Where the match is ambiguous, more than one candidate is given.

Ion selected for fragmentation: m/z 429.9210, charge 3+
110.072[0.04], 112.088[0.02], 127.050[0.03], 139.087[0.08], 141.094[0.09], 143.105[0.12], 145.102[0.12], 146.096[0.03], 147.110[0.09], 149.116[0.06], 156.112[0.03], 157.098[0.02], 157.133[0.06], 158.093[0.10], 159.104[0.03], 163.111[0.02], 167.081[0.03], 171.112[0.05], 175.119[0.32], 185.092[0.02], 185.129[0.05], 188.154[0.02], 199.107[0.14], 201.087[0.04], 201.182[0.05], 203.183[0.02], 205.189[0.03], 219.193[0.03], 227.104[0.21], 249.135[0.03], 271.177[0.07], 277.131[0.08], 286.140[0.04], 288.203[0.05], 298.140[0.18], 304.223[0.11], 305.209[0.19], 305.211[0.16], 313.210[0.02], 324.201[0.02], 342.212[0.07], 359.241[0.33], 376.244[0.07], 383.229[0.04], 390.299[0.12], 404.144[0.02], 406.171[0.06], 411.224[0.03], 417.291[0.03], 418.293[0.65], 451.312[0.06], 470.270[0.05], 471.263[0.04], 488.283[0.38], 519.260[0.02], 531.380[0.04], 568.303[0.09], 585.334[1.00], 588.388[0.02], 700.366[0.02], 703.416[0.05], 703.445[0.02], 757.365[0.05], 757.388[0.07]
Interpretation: (+304.21)-ILGDPEALR, 99%
Modified residues: an iTRAQ 8-plex tag on the N-terminus | Calculated mass: 1286.7501 Da | Error: -6.9 ppm | Explained intensity: 70% | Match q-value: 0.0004 | Precursor neutral mass: 1286.741 Da | Stretches of unproven order: none
Assigned peaks:
  112.09 Imm-R-NH3
  157.13 int(AL-CO)
  158.09 y1-NH3
  171.11 int(LG)
  175.12 y1
  185.13 int(AL)
  199.11 int(PE-CO)
  201.09 int(EA)
  227.10 int(PE)
  271.18 y2-NH3
  286.14 int(LGD)
  288.20 y2
  298.14 int(PEA)
  305.21 tag ion
  342.21 y3-NH3
  359.24 y3
  390.30 a1
  411.22 int(PEAL)
  418.29 b1
  470.27 y4-H2O
  471.26 y4-NH3
  488.28 y4
  531.38 b2
  568.30 y5-NH3
  585.33 y5
  700.37 y6
  757.39 y7

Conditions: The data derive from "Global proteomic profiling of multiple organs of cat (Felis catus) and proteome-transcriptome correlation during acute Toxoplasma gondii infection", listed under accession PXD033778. The sample is from Felis catus. Cleavage enzyme: trypsin. Recorded on TripleTOF 5600.